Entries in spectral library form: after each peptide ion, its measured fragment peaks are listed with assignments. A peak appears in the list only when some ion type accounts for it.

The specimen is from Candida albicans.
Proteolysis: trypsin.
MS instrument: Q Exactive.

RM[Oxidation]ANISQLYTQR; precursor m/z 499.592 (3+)
	112.087;13 immonium R-NH3
	136.076;75 immonium Y
	175.119;51 y1
	404.223;39 y3
	425.226;19 b4-CH4SO
	448.230;43 y7++
	457.230;23 b8-NH3++
	489.221;93 b4
	538.305;14 b5-CH4SO
	567.289;100 y4
	574.313;28 a5
	602.306;39 b5
	671.330;34 b6-H2O
	680.378;84 y5
	689.335;11 b6
	753.401;19 b7-CH4SO
	790.421;25 y6-H2O
	791.401;28 y6-NH3
	808.430;87 y6
	817.394;35 b7
	895.463;31 y7
ID confidence: near certain, 99%

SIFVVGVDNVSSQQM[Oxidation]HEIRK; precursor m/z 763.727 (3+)
	173.128;45 a2
	201.123;38 b2
	219.149;27 FV-CO internal
	230.078;5 DN internal
	247.144;17 FV internal
	303.214;12 y2
	329.146;8 VDN internal
	346.216;6 FVV internal
	348.192;62 b3
	403.236;8 FVVG internal
	416.298;10 y3
	419.267;7 a4
	447.261;13 b4
	545.338;8 y4
	679.843;8 y11++
	682.404;15 y5
	864.417;9 b16-NH3++
	893.494;10 y7-CH4SO
	921.966;7 y16++
	971.507;12 y17++
	1045.034;2 y18++
	1172.588;12 y9
	1259.619;35 y10
	1472.734;31 y12
	1587.757;21 y13
	1679.846;50 y15-CH4SO
	1743.845;100 y15
	1778.922;50 y16-CH4SO
	1842.925;98 y16
	2089.060;28 y18
ID confidence: near certain, 99%

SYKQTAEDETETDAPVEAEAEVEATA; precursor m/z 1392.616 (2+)
	191.102;4 y2
	197.128;9 PV internal
	201.087;16 AE internal
	201.124;3 VE-CO internal
	229.119;11 VE internal
	284.123;8 DAP internal
	300.154;13 VEA internal
	302.136;4 TAE internal
	312.119;7 EAE-H2O internal
	326.171;26 PVE internal
	330.129;10 EAE internal
	358.163;4 EVE internal
	373.174;6 y4-H2O
	379.199;6 b3
	397.209;20 APVE internal
	429.200;7 VEAE internal
	472.238;4 y5-H2O
	507.257;9 b4
	526.252;27 PVEAE internal
	597.288;27 PVEAEA internal
	601.284;7 y6-H2O
	608.305;6 b5
	672.320;5 y7-H2O
	679.343;7 b6
	790.364;4 b7-H2O
	801.360;5 y8-H2O
	808.385;11 b7
	923.412;14 b8
	983.439;4 b18++
	1035.443;5 b9-NH3
	1052.462;13 b9
	1135.505;5 b10-H2O
	1136.488;5 b10-NH3
	1153.504;17 b10
	1215.567;5 y12
	1264.532;9 b11-H2O
	1282.548;25 b11
	1365.581;6 b12-H2O
	1383.588;12 b12
	1480.603;11 b13-H2O
	1498.626;41 b13
	1551.640;36 b14-H2O
	1569.655;100 b14
	1748.768;7 b16-NH3
	1765.777;19 b16
	1894.841;10 b17
	1965.837;6 b18
	2077.901;10 b19-NH3
	2094.905;13 b19
ID confidence: near certain, 99%